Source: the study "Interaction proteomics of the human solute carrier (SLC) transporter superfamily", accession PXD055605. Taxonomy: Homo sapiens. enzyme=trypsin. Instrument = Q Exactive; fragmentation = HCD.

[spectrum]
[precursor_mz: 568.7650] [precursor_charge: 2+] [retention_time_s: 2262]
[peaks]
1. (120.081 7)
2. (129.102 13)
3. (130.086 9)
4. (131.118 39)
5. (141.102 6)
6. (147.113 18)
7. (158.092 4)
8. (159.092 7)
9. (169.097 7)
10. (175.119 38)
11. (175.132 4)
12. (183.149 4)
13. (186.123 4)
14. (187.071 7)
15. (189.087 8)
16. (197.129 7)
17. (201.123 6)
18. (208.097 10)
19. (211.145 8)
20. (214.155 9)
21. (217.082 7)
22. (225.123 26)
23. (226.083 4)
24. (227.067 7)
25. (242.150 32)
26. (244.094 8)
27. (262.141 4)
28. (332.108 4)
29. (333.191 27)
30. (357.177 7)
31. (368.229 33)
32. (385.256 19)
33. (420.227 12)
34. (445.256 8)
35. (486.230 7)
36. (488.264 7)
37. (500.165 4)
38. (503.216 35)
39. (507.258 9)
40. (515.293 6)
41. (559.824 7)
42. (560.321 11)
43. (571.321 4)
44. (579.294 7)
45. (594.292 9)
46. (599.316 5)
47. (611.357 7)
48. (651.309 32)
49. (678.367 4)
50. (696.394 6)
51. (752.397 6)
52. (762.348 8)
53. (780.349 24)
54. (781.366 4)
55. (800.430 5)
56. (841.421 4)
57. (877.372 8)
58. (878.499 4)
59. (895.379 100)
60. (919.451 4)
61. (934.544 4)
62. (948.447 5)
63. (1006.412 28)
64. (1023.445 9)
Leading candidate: LQDEGSSSWK (0.99)
Modified residues: none
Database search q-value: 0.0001
Residues whose order the peaks leave open: none
Interpreted peaks:
y1: 147.113
y2: 333.191
y3: 420.227
y4: 507.258
y5: 594.292
y6: 651.309
y7: 780.349
y8: 895.379
y9: 1023.445
b2: 242.150
b3: 357.177
y1-H2O: 129.102
y1-NH3: 130.086
y7-H2O: 762.348
y8-H2O: 877.372
y9-NH3: 1006.412
y9-H2O++: 503.216
b2-NH3: 225.123
a2: 214.155
int EG: 187.071
int QD: 244.094
imm. W: 159.092